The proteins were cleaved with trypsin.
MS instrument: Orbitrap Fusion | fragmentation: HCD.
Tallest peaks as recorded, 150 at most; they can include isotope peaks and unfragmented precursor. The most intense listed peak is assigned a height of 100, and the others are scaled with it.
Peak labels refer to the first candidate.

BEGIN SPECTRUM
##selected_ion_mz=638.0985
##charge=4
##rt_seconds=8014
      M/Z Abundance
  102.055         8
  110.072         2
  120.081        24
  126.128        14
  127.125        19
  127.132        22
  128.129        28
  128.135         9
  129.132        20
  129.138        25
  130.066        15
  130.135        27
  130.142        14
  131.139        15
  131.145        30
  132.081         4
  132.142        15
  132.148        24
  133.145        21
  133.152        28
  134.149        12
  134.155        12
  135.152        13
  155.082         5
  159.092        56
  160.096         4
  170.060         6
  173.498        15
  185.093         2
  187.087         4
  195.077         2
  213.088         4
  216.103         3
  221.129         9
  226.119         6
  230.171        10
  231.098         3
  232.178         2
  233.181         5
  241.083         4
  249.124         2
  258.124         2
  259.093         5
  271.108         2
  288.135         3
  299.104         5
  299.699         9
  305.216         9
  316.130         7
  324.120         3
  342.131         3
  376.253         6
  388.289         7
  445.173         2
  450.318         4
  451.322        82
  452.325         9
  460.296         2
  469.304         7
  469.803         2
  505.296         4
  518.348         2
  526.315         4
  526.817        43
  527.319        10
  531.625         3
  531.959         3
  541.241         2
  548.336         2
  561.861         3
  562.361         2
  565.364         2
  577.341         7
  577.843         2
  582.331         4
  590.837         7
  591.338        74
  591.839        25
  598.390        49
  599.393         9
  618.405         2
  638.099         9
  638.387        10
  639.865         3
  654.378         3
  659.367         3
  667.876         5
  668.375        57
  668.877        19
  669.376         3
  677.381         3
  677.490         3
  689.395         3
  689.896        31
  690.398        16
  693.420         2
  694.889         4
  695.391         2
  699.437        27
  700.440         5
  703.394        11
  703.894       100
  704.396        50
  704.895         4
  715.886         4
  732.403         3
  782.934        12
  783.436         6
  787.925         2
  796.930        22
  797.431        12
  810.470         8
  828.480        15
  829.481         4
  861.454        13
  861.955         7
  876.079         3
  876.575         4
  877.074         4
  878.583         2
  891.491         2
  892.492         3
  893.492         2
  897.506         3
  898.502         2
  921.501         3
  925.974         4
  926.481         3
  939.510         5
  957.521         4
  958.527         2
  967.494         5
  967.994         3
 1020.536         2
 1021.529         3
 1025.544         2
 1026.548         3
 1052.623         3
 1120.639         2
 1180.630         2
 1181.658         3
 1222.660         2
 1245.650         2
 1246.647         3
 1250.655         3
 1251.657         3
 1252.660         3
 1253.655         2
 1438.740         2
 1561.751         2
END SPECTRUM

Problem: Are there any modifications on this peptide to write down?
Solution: Yes, it carries a TMTpro tag on the N-terminus, a TMTpro tag on K3 and a TMTpro tag on K14.

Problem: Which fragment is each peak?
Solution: imm E 102.06; imm F 120.08; tag reporter 126.13; tag reporter 127.13; tag reporter 127.13; tag reporter 128.13; tag reporter 128.14; tag reporter 129.13; tag reporter 129.14; tag reporter 130.14; tag reporter 130.14; tag reporter 131.14; tag reporter 131.15; tag reporter 132.14; tag reporter 132.15; tag reporter 133.15; tag reporter 133.15; tag reporter 134.15; tag reporter 134.16; tag reporter 135.15; PG internal 155.08; imm W 159.09; imm W 13C 160.10; ET-H2O internal 213.09; TF-CO internal 221.13; PGA internal 226.12; ET internal 231.10; EE-H2O internal 241.08; TF internal 249.12; AW internal 258.12; EE internal 259.09; WE-CO internal 288.14; y(2)++ 299.70; intact tag 305.22; WE internal 316.13; DEP-H2O internal 324.12; DEP internal 342.13; b(1)+ 376.25; WEE internal 445.17; y(1)+ 451.32; y(1)+ 13C 452.33; b(3)-H2O++ 460.30; b(3)++ 469.30; b(3)++ 13C 469.80; b(2)+ 505.30; b(4)++ 526.82; b(4)++ 13C 527.32; PGAWE internal 541.24; K[+304.2071]D internal 548.34; b(5)-H2O++ 582.33; b(5)++ 591.34; b(5)++ 13C 591.84; y(2)+ 598.39; y(2)+ 13C 599.39; precursor++++ 638.10; b(6)++ 639.87; b(7)-H2O++ 659.37; b(7)++ 668.38; b(7)++ 13C 668.88; b(7)++ 13C2 669.38; EK[+304.2071]D internal 677.38; b(8)-H2O++ 694.89; b(8)-H2O++ 13C 695.39; y(3)+ 699.44; y(3)+ 13C 700.44; b(8)++ 703.89; b(8)++ 13C 704.40; b(8)++ 13C2 704.90; b(9)-H2O++ 787.93; b(9)++ 796.93; b(9)++ 13C 797.43; y(4)-H2O+ 810.47; y(4)+ 828.48; y(4)+ 13C 829.48; b(10)++ 861.45; b(10)++ 13C 861.96; b(11)++ 925.97; b(11)++ 13C 926.48; y(5)-H2O+ 939.51; y(5)+ 957.52; y(5)+ 13C 958.53; b(12)-H2O++ 967.49; b(12)-H2O++ 13C 967.99; b(4)+ 1052.62

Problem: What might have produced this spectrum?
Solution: [+304.2071]-AEK[+304.2071]DEPGAWEETFK[+304.2071]
Estimated probability: 99%
Other contenders: -

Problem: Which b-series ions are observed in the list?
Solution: b1, b2, b3, b4, b5, b6, b7, b8, b9, b10 and b11.

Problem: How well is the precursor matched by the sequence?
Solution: Since the calculated m/z is 638.0981, the error works out to +0.7 ppm.

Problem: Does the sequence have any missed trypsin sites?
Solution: The enzyme failed to cut after K3, giving a count of 1.